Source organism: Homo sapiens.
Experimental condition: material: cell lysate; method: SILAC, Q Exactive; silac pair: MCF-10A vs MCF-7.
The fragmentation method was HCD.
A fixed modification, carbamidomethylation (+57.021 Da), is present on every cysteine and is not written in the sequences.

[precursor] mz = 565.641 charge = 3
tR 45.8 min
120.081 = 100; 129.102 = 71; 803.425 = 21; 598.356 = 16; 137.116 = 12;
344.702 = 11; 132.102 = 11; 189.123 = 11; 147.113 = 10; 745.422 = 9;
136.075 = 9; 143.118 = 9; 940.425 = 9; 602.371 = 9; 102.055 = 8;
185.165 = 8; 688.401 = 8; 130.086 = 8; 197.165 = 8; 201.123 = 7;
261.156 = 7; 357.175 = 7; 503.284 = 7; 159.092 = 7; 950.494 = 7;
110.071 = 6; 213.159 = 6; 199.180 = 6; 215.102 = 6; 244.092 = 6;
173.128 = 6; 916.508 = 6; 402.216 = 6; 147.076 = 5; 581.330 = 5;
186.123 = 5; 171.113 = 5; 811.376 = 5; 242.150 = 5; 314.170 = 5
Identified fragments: 147.113: y1 +K, 261.156: y2 +N, 503.284: y4 +EL, 688.401: y6 +GK, 344.702: y6^2, 803.425: y7 +N[Deamidated], 402.216: y7^2, 950.494: y8 +F, 598.356: b5, 745.422: b6 +F, 129.102: y1-H2O, 130.086: y1-NH3, 581.330: b5-NH3, 186.123: internal GK, 242.150: internal LQ, 244.092: internal QD, 357.175: internal LQD, 102.055: Imm-E, 120.081: Imm-F
Putative peptide: KLLQDFFN[Deamidated]GKELNK (almost certain)
Chemical formula: C78H123N19O23; Explained intensity: 67%; Bond coverage: 7 of 13; Stretches of unproven order: K1-D5, G9-K10, E11-L12